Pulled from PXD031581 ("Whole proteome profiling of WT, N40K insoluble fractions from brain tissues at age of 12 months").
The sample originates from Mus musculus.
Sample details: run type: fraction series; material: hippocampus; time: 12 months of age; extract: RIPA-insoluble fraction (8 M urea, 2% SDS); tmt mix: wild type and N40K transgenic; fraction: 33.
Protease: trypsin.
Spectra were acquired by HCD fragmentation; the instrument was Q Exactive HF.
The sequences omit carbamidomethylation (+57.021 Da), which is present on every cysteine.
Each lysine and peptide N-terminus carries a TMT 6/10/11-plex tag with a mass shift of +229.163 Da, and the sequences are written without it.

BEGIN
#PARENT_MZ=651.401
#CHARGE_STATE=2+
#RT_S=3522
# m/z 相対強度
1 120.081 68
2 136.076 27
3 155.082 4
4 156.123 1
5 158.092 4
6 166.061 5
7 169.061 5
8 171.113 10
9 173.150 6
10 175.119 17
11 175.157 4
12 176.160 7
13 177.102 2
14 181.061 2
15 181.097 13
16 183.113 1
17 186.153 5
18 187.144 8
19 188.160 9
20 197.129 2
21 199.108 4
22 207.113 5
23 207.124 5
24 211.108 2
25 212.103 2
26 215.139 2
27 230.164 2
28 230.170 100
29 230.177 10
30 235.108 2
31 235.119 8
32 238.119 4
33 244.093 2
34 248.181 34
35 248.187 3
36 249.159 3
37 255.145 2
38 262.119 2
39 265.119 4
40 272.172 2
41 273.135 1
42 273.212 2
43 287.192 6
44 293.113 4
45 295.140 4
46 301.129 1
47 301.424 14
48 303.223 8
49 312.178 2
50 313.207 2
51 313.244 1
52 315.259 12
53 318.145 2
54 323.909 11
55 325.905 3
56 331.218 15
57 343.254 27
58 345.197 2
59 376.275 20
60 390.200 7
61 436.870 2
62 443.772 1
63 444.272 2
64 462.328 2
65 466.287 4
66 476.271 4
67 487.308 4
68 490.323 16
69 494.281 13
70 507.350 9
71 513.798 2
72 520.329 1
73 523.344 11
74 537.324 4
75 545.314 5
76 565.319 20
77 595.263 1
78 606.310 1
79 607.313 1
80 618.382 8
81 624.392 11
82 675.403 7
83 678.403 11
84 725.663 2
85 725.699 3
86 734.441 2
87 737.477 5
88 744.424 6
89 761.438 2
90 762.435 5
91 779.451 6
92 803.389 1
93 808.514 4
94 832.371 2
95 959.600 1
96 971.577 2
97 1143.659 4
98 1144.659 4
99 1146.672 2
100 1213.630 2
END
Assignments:
| m/z | ion |
|---|---|
| 376.275 | y1 +K |
| 523.344 | y2 +F |
| 624.392 | y3 +T |
| 737.477 | y4 +L |
| 808.514 | y5 +A |
| 971.577 | y6 +Y |
| 331.218 | b1 +T |
| 494.281 | b2 +Y |
| 565.319 | b3 +A |
| 678.403 | b4 +L |
| 779.451 | b5 +T |
| 476.271 | b2-H2O |
| 761.438 | b5-H2O |
| 303.223 | a1 |
| 466.287 | a2 |
| 537.324 | a3 |
| 120.081 | imm. F |
| 136.076 | imm. Y |
| 230.170 | whole tag |
Matches:
1) TYALTFK (99%)
Modifications: only the fixed ones; Molecular formula: C57[13C]8H102N10[15N]2O15; Monoisotopic mass: 1300.7797 Da; Matched intensity: 46%; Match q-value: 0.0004; Taxon: Mus musculus; Order taken from the database: none